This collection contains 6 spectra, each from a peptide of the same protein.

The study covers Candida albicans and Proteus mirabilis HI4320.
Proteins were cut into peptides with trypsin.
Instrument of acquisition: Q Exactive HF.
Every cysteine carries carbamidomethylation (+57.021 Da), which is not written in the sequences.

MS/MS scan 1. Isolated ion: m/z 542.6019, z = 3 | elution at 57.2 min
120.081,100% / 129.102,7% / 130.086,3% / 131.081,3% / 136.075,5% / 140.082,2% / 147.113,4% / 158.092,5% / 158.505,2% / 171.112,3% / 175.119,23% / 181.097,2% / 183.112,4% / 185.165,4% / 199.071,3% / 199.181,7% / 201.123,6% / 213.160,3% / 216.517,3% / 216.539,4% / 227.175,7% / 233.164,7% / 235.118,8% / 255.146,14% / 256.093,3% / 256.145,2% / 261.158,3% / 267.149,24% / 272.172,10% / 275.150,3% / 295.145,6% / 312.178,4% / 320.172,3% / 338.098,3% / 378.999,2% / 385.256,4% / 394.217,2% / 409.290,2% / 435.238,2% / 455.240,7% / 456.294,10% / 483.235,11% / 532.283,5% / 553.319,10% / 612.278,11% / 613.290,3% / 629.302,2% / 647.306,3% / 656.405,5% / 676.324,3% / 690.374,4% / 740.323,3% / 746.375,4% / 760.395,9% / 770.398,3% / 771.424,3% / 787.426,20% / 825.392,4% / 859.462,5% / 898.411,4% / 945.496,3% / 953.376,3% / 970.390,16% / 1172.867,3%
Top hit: RYYEQDDLSALPR
Chance of being right: 99%
Alternative assignments: -
Assigned peaks: imm(Y) at 136.075, y1-NH3+ at 158.092, y1+ at 175.119, y2-NH3+ at 255.146, y2+ at 272.172, b2+ at 320.172, y3+ at 385.256, a3+ at 455.240, y4+ at 456.294, b3+ at 483.235, b4+ at 612.278, y6+ at 656.405, b7+ at 970.390
Another precursor seems to contribute: ILLVDGGGSVR [z=2] - b2+ at 227.175, y6+ at 532.283, y7+ at 647.306, y8+ at 746.375, y9+ at 859.462

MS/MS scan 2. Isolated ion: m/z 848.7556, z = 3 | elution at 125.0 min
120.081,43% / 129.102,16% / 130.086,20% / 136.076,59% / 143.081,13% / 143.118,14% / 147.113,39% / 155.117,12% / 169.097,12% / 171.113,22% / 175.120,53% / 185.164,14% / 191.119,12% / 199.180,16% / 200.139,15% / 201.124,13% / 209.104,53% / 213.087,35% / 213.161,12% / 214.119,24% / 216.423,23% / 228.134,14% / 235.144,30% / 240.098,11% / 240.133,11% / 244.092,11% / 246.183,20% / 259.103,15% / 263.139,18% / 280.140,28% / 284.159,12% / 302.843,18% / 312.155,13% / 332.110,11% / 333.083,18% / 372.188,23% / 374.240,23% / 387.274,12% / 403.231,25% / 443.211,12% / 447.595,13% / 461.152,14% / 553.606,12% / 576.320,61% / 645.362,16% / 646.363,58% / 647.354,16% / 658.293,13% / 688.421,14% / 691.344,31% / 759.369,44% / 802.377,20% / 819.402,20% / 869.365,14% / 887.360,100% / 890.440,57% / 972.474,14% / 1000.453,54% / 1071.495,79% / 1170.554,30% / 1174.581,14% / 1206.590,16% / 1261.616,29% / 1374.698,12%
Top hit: AHAYSQDGGLAVLSGNLAQDGCIVK
Chance of being right: 99%
Alternative assignments: -
Assigned peaks: y1-H2O+ at 129.102, y1-NH3+ at 130.086, imm(Y) at 136.076, int GL-CO at 143.118, y1+ at 147.113, int GL at 171.113, int VL-CO at 185.164, int NL-CO at 200.139, int LS at 201.124, b2+ at 209.104, int VL at 213.161, int NL at 228.134, int QD at 244.092, y2+ at 246.183, int SGN at 259.103, b3+ at 280.140, int DGC at 333.083, int LSGN at 372.188, b4+ at 443.211, y5+ at 576.320, b6+ at 658.293, y6+ at 691.344, y7-NH3+ at 802.377, y7+ at 819.402, b9-H2O+ at 869.365, b9+ at 887.360, y8+ at 890.440, b10+ at 1000.453, b11+ at 1071.495, b12+ at 1170.554, y11+ at 1174.581, y12+ at 1261.616, y13+ at 1374.698

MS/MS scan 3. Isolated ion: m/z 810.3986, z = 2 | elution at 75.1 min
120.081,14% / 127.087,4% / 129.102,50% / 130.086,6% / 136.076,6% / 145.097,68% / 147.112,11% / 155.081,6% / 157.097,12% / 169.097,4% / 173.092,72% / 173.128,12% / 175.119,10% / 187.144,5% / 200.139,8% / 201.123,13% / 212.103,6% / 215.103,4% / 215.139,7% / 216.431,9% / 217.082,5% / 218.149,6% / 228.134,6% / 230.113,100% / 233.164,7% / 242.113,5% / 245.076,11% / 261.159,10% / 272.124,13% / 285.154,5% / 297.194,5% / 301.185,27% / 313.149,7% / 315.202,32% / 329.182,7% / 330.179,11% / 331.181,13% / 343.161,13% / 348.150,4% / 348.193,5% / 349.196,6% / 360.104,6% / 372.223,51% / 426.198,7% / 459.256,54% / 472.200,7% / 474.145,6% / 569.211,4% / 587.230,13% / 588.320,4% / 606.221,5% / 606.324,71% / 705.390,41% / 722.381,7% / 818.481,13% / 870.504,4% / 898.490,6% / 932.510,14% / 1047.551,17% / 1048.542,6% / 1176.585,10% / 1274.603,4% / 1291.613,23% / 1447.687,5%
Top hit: TAGVDEDNLVFSGPAK
Chance of being right: 99%
Alternative assignments: -
Assigned peaks: imm(F) at 120.081, y1-H2O+ at 129.102, y1-NH3+ at 130.086, a2+ at 145.097, y1+ at 147.112, b2-H2O+ at 155.081, int GV at 157.097, int PA at 169.097, b2+ at 173.092, y2-H2O+ at 200.139, y2-NH3+ at 201.123, b3-H2O+ at 212.103, int VD at 215.103, int DE-CO at 217.082, y2+ at 218.149, int NL at 228.134, b3+ at 230.113, int SGP at 242.113, int DE at 245.076, int GVD at 272.124, a4+ at 301.185, int SGPA at 313.149, y3+ at 315.202, b4+ at 329.182, int DNL at 343.161, int DED at 360.104, y4+ at 372.223, b5-H2O+ at 426.198, y5+ at 459.256, int EDNL at 472.200, int DEDN at 474.145, y6+ at 606.324, y7+ at 705.390, y8+ at 818.481, y9+ at 932.510, y10+ at 1047.551, y11+ at 1176.585, y12+ at 1291.613

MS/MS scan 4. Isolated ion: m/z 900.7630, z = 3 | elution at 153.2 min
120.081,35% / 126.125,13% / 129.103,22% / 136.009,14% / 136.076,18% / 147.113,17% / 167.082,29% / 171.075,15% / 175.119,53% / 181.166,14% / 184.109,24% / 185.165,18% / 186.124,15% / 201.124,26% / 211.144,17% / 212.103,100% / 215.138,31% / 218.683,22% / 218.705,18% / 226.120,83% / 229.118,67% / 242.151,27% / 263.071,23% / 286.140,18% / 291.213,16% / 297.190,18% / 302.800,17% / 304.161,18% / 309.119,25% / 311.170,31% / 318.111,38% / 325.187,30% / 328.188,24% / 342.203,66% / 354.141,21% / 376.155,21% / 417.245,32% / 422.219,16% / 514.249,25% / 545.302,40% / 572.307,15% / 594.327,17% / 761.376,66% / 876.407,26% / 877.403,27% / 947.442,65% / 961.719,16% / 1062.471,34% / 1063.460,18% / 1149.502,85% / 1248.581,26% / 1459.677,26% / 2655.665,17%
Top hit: LDLVDAMIQGANPNVSDADSEQIER
Chance of being right: 99%
Alternative assignments: -
Assigned peaks: y1+ at 175.119, a2+ at 201.124, b2+ at 229.118, int VDA at 286.140, y2+ at 304.161, int PNV at 311.170, int DAM at 318.111, int DLV at 328.188, b3+ at 342.203, y3+ at 417.245, y4+ at 545.302, y6+ at 761.376, y7+ at 876.407, y8+ at 947.442, y9+ at 1062.471, y10+ at 1149.502, y11+ at 1248.581, y13+ at 1459.677

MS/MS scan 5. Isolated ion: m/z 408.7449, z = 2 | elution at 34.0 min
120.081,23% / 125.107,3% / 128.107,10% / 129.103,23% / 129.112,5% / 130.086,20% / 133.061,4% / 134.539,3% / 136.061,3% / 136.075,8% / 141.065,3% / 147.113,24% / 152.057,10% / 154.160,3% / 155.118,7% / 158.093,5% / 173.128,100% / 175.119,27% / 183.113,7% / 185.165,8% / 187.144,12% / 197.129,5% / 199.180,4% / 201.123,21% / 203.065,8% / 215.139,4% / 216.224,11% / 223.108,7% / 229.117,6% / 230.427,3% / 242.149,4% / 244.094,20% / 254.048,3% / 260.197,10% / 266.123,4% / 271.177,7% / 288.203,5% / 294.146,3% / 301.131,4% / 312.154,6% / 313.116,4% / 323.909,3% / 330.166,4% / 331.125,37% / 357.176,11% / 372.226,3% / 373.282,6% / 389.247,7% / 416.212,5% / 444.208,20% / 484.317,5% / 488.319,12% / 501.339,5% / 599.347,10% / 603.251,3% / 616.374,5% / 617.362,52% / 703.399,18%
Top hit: LSDQLIK
Chance of being right: 99%
Alternative assignments: -
Assigned peaks: y1-H2O+ at 129.103, y1-NH3+ at 130.086, y1+ at 147.113, a2+ at 173.128, b2-H2O+ at 183.113, b2+ at 201.123, y2+ at 260.197, int SDQ-H2O at 313.116, int SDQ at 331.125, int DQL at 357.176, y3+ at 373.282, a4+ at 416.212, b4+ at 444.208, y4-NH3+ at 484.317, y4+ at 501.339, y5-NH3+ at 599.347, y5+ at 616.374, y6+ at 703.399

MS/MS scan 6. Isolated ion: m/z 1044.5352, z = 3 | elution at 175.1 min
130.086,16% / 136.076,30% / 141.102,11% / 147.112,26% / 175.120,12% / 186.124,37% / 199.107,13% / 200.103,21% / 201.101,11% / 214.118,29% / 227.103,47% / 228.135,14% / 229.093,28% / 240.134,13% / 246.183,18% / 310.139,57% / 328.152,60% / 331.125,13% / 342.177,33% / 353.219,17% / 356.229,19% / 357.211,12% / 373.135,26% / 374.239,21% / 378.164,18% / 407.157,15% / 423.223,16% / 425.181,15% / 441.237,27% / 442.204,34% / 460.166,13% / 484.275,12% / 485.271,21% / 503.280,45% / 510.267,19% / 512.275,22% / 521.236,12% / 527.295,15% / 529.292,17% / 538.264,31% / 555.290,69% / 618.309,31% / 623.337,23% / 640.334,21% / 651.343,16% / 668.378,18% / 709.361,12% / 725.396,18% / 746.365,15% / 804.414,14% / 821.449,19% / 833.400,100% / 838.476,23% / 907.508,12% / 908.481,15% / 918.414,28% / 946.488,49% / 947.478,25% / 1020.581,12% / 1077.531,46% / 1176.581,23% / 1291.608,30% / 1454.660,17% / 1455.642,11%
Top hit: NVNNILGLSLPETLAQYDVMLSQDEQVK
Chance of being right: 99%
Alternative assignments: -
Assigned peaks: y1-NH3+ at 130.086, imm(Y) at 136.076, y1+ at 147.112, a2+ at 186.124, int PE-CO at 199.107, int AQ at 200.103, b2+ at 214.118, int PE at 227.103, int NI at 228.135, int NN at 229.093, y2+ at 246.183, int PET-H2O at 310.139, int PET at 328.152, int SQD at 331.125, int NNI at 342.177, y3-H2O+ at 356.229, y3-NH3+ at 357.211, int QDE at 373.135, y3+ at 374.239, int YDV at 378.164, int QYD at 407.157, b4-NH3+ at 425.181, int LPET at 441.237, b4+ at 442.204, int SQDE at 460.166, y4-H2O+ at 485.271, y4+ at 503.280, a5+ at 527.295, b5-NH3+ at 538.264, b5+ at 555.290, y5+ at 618.309, b6-NH3+ at 651.343, b6+ at 668.378, b7+ at 725.396, y6+ at 746.365, b8-NH3+ at 821.449, y7+ at 833.400, b8+ at 838.476, b9-H2O+ at 907.508, b9-NH3+ at 908.481, y8+ at 946.488, b10-H2O+ at 1020.581, y9+ at 1077.531, y10+ at 1176.581, y11+ at 1291.608, y12+ at 1454.660

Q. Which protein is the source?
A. Dihydroxy-acid dehydratase (ilvD, B4F1U3, Proteus mirabilis).

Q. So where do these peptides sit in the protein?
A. LSDQLIK (155-161), LDLVDAMIQGANPNVSDADSEQIER (162-186), RYYEQDDLSALPR (245-257), NVNNILGLSLPETLAQYDVMLSQDEQVK (348-375), AHAYSQDGGLAVLSGNLAQDGCIVK (413-437), TAGVDEDNLVFSGPAK (438-453).

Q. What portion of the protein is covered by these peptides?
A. The protein has 616 residues and they cover 114 of them (19%).